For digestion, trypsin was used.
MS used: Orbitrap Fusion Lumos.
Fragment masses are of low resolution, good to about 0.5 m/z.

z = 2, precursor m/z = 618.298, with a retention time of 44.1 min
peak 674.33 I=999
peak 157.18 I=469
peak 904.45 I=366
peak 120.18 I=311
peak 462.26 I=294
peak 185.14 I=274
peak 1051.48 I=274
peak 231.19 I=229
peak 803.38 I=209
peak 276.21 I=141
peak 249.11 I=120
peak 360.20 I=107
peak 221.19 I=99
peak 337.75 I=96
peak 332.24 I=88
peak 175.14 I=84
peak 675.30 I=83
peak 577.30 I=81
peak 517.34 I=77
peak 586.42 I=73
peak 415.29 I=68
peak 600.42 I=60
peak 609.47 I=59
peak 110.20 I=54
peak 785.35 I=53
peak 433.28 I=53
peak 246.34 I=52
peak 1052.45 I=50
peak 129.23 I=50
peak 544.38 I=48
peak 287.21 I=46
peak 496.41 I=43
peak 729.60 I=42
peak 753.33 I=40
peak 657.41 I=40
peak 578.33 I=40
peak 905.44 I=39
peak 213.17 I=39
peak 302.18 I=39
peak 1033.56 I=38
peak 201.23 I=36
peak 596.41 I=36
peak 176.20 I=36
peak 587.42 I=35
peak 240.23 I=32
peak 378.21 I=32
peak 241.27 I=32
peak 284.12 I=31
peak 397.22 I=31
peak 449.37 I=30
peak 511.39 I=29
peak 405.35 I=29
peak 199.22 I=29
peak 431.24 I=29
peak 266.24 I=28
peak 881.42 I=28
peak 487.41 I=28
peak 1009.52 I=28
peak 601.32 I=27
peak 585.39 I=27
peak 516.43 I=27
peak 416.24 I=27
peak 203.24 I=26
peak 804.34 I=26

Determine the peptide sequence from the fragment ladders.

The precursor, m/z 618.298 with charge state 2+, has neutral mass 1234.581 Da.

Beginning at water plus a proton (19.018), read the y ions from the C-terminus:
y1 175.14: +156.12 = R
y2 276.21: +101.07 = T
y? 462.26: +186.05 = a gap that may be W, or A + D, or E + G, or S + V (this step gives no order)
y? 577.30: +115.04 = D
y? 674.33: +97.03 = P
y? 803.38: +129.05 = E
y? 904.45: +101.07 = T
y? 1051.48: +147.03 = F
Subtract the last y ion from the whole peptide (MH+): 184.11 = a gap that may be A + L/I, or P + S (this step gives no order)

Beginning at a proton (1.007), read the b ions from the N-terminus:
b2 185.14: +184.13 = a gap that may be A + L/I, or P + S (this step gives no order)
b3 332.24: +147.10 = F
b4 433.28: +101.04 = T

Sequence with mass gaps: {184.13}FTEPD{186.05}TR.

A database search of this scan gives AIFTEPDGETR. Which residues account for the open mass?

Gap 184.13 -> AI (184.121)
Gap 186.05 -> GE (186.064)
Its calculated mass is 1234.583 Da, and the precursor gives 1234.581.

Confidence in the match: 99%
Annotated peaks:
- y6, 674.33
- a2, 157.18
- y8, 904.45
- F immonium, 120.18
- y4, 462.26
- b2, 185.14
- y9, 1051.48
- y7, 803.38
- y2, 276.21
- y6++, 337.75
- b3, 332.24
- y1, 175.14
- y6 13C, 675.30
- y5, 577.30
- b4-H2O, 415.29
- p-H2O++, 609.47
- y7-H2O, 785.35
- b4, 433.28
- y9 13C, 1052.45
- b5-H2O, 544.38
- y6-NH3, 657.41
- y5 13C, 578.33
- y8 13C, 905.44
- b4-H2O 13C, 416.24
- y7 13C, 804.34